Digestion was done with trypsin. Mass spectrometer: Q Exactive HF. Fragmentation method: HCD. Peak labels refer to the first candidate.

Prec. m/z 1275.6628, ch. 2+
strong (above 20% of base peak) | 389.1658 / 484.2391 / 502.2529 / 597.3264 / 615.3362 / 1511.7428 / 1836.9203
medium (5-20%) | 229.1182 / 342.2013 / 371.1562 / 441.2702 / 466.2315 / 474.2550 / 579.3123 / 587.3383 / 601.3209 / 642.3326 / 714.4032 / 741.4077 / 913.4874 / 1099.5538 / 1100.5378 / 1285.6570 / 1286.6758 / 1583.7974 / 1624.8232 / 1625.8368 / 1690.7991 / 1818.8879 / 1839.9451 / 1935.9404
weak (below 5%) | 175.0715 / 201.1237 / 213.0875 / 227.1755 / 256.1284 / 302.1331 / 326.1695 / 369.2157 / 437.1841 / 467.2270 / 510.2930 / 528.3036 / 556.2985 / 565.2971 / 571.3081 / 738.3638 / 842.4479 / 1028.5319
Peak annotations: y4 571.3081, y5 +A 642.3326, y6 +V 741.4077, y7 +T 842.4479, y8 +A 913.4874, y9 +D 1028.5319, y10 +A 1099.5538, y12 +SV 1285.6570, y14 +PE 1511.7428, y15 +L 1624.8232, y17 +PD 1836.9203, b2 +SS 175.0715, b4 +VD 389.1658, b5 +I 502.2529, b6 +L 615.3362, b7 +V 714.4032, y17-H2O 1818.8879, b3-H2O 256.1284, b4-H2O 371.1562, b5-H2O 484.2391, b6-H2O 597.3264, a5 474.2550, a6 587.3383, int(TV) 201.1237, int(PD) 213.0875, int(IL) 227.1755, int(DI) 229.1182, int(SVD) 302.1331, int(PDL) 326.1695, int(DIL) 342.2013, int(VDIL) 441.2702, y15 M+1 1625.8368
Putative peptide: SSVDILVPDLPESVADATVATWHK (99%)
Precursor error: +3.8 ppm
Bonds covered: 15 of 23
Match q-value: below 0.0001
Precursor neutral mass: 2549.311 Da